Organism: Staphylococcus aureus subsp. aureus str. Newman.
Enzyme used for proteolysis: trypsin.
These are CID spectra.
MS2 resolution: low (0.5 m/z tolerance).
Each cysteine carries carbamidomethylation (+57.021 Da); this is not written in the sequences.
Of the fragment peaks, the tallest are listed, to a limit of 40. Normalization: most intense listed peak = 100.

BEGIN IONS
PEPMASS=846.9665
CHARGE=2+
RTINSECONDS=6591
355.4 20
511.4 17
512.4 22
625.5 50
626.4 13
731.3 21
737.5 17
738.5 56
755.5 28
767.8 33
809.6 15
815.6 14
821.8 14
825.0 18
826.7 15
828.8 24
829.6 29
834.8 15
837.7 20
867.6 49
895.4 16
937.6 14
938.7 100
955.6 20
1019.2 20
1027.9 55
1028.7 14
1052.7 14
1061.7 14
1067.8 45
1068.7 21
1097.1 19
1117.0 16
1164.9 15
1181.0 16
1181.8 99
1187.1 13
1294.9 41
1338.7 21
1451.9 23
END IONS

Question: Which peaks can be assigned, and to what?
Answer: 355.4 -> y(3) | 511.4 -> y(5) | 625.5 -> y(6) | 738.5 -> y(7) | 867.6 -> y(8) | 938.7 -> y(9) | 1067.8 -> y(10) | 1181.8 -> y(11) | 1294.9 -> y(12) | 512.4 -> b(5) | 626.4 -> b(6) | 755.5 -> b(7) | 826.7 -> b(8) | 955.6 -> b(9) | 1338.7 -> b(13) | 1451.9 -> b(14) | 737.5 -> b(7)-H2O | 937.6 -> b(9)-H2O

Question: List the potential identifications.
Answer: VADLLNEAELNGVISK(+8.01) - firm, 99%